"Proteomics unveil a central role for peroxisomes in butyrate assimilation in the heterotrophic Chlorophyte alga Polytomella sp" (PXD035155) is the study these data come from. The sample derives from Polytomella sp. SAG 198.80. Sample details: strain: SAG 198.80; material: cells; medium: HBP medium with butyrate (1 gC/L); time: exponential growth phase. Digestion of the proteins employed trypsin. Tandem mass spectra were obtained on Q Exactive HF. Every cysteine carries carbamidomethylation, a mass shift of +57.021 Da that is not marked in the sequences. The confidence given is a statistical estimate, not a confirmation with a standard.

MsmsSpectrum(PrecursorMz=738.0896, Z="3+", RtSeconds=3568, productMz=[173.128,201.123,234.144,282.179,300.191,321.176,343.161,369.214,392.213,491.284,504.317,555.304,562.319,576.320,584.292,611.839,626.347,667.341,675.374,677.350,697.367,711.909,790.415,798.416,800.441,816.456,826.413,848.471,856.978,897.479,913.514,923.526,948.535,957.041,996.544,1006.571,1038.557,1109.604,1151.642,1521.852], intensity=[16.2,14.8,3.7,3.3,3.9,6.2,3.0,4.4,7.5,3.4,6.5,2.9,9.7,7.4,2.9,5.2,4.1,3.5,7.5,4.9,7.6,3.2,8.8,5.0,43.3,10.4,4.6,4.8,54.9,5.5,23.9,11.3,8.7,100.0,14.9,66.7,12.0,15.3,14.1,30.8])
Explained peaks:
234.144	y2 +SK
321.176	y3 +S
392.213	y4 +A
491.284	y5 +V
562.319	y6 +A
677.350	y7 +D
800.441	y15^2
856.978	y16^2 +L
913.514	y17^2 +L
957.041	y18^2 +S
1006.571	y19^2 +V
201.123	b2 +SI
300.191	b3 +V
848.471	y16-17^2
282.179	b3-18
369.214	b4-18
173.128	a2
Best candidate: SIVSLLSQRPDLLLDAVASSK
Confidence in the match: 99%
PTMs: none; Formula: C97H170N26O32; Calculated mass: 2211.2474 Da; Precursor mass error: -0.2 ppm; Explained intensity: 66%; Bond coverage: 11 of 20; Order not shown by the fragments: S1-I2, S7-L14, S20-K21